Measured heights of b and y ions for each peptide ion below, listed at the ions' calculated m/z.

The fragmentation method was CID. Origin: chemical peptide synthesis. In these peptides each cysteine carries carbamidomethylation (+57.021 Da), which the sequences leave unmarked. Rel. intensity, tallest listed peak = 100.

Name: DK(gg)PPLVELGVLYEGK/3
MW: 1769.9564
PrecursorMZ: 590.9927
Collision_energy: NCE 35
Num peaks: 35
204.134 5 y2
248.624 1 y4^2
333.177 11 y3
354.700 2 y6^2
358.172 22 b2
382.719 6 b6^2
383.211 4 y7^2
439.753 16 y8^2
447.240 23 b7^2
455.225 3 b3
496.240 100 y4
503.782 98 b8^2
532.293 62 b9^2
552.278 4 b4
553.808 10 y10^2
581.827 57 b10^2
609.324 40 y5
610.350 15 y11^2
638.369 70 b11^2
658.877 1 y12^2
665.362 8 b5
707.403 14 y13^2
708.393 37 y6
719.901 14 b12^2
764.430 15 b6
765.414 98 y7
784.422 28 b13^2
812.933 6 b14^2
828.472 2 y14^2
878.498 9 y8
893.473 24 b7
1006.557 1 b8
1007.541 4 y9
1063.578 2 b9
1162.647 2 b10

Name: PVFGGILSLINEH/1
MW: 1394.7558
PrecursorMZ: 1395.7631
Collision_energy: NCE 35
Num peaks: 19
399.162 4 y3
401.218 10 b4
458.240 12 b5
512.246 16 y4
571.324 75 b6
625.330 39 y5
684.408 86 b7
712.362 78 y6
771.440 43 b8
825.446 49 y7
884.524 49 b9
938.531 4 y8
995.552 12 y9
997.608 100 b10
1052.573 37 y10
1111.651 20 b11
1199.642 53 y11
1240.694 98 b12
1298.710 6 y12

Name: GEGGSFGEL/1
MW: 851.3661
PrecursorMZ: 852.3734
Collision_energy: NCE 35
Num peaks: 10
301.114 2 b4
318.166 2 y3
388.146 7 b5
465.234 37 y4
535.215 46 b6
552.266 12 y5
592.236 12 b7
609.288 7 y6
666.309 61 y7
721.279 100 b8